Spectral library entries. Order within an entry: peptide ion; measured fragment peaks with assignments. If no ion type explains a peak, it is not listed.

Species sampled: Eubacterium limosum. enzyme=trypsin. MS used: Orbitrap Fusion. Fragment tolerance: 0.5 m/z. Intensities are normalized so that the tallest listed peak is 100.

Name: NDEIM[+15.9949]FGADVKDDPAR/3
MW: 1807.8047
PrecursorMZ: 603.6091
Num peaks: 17
230.08 15 b2
343.20 24 y3
359.17 25 b3
400.92 13 y7^2
455.21 6 b4-NH3
458.46 8 y8^2
472.23 10 b4
522.47 20 y10^2
565.82 10 y15^3
573.38 5 y5
595.85 23 y11^2
597.82 19 precursor-H2O^3
669.55 100 y12^2
726.16 98 y13^2
734.30 16 b13^2
790.65 99 y14^2
848.31 12 y15^2
Confidence: 99%